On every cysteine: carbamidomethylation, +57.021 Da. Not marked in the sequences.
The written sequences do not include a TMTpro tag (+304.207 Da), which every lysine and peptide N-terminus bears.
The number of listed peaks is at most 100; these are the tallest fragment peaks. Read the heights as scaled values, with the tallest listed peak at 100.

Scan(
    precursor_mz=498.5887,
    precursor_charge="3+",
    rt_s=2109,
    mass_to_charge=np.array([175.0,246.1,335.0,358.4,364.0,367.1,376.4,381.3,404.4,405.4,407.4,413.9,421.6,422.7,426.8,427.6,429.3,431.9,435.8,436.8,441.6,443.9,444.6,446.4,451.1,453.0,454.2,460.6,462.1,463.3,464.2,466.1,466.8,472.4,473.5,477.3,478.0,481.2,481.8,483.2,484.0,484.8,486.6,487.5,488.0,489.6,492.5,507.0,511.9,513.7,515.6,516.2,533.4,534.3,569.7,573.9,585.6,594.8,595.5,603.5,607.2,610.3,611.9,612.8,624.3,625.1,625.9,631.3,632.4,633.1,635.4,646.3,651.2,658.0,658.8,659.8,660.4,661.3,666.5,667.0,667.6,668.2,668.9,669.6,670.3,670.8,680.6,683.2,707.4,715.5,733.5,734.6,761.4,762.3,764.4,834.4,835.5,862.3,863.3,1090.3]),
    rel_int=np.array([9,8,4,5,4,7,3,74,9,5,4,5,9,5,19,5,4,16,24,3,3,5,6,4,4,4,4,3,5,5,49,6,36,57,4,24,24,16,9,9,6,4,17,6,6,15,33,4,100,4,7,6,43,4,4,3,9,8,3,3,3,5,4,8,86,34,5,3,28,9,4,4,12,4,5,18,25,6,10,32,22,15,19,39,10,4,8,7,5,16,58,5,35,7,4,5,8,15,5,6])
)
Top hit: VEVTHCGTMR
Confidence: 99%
Alternative assignments: none
Elemental formula: C55[13C]7H105N17[15N]2O19S2 | Error: -0.6 ppm | Protein: Protein argonaute-3 (Ago3, Q8CJF9) | Neutral mass: 1492.744 Da | Residues the ladder does not order: none
Matched peaks: 624.3 [y5], 381.3 [y6^2], 733.5 [b4], 472.4 [y8-H2O^2], 464.2 [y4], 533.4 [b2], 761.4 [y6], 492.5 [parent-H2O^3], 632.4 [b3], 660.4 [b9^2], 435.8 [b5^2], 426.8 [b5-H2O^2], 715.5 [b4-H2O], 431.9 [y7^2], 481.2 [y8^2], 862.3 [y7], 404.4 [b1], 175.0 [y1], 594.8 [b8^2], 762.3 [y6 iso1], 863.3 [y7 iso1], 734.6 [b4 iso1], 407.4 [y3], 534.3 [b2 iso1]

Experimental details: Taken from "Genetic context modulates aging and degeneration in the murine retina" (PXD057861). The sample analysed here came from Mus musculus. Peptides were produced with trypsin as the protease. Fragment spectra were generated by CID and measured on Orbitrap Eclipse. Fragment masses are of low resolution, good to about 0.5 m/z.